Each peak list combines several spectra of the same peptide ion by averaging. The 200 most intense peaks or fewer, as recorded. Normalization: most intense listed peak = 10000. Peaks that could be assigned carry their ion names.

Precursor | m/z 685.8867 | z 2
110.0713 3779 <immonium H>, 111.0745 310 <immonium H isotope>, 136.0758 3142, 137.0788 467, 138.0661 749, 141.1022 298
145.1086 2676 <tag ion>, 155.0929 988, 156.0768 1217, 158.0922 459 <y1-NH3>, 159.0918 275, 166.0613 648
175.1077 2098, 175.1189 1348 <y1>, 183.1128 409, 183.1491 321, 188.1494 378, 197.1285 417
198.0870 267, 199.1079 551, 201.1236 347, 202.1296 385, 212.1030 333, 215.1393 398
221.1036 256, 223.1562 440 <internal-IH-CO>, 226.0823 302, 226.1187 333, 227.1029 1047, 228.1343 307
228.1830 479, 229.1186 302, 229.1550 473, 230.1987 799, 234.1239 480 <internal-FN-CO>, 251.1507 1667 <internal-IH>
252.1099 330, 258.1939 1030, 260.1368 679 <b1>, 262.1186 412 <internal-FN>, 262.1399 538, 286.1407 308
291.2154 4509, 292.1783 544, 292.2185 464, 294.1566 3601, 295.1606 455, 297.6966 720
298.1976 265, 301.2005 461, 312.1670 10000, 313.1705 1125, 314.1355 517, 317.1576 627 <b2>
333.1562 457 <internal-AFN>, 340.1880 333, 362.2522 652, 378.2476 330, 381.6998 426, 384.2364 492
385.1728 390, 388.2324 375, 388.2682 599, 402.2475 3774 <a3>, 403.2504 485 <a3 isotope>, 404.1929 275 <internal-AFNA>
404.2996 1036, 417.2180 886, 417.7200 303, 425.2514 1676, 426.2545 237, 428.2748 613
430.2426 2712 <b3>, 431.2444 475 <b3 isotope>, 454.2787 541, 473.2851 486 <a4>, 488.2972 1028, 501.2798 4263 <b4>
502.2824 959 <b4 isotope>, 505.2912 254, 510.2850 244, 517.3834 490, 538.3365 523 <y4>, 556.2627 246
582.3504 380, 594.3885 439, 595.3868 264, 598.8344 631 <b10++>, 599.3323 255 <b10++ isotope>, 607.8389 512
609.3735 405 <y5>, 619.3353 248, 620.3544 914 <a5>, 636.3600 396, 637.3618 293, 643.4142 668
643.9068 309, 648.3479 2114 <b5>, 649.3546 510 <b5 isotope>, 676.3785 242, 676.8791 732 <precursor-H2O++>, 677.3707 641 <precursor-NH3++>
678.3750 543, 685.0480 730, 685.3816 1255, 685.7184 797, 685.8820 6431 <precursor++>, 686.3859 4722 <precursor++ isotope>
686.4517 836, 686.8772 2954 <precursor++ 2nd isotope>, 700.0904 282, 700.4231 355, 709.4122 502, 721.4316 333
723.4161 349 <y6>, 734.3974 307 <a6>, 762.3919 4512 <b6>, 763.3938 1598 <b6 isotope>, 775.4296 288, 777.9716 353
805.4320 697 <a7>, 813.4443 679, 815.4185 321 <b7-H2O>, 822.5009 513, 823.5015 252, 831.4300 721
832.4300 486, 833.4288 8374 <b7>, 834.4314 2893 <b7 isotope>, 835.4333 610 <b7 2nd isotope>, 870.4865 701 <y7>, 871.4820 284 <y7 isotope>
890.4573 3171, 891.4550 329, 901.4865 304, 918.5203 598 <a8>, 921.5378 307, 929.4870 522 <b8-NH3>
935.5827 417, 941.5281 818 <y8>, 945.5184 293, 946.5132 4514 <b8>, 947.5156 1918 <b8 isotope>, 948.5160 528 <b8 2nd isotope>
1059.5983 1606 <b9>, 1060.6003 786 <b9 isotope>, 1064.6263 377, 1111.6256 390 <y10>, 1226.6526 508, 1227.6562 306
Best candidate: (itraq4)-DGLAFNALIHR - firm
PTMs: an iTRAQ 4-plex tag on the N-terminus
Chemical formula: C59[13C]3H99N18[15N]O16
Bond coverage: 10 of 10
Order taken from the database: none

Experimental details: The biological material was derived from Plasmodium falciparum. The spectra were recorded with HCD fragmentation.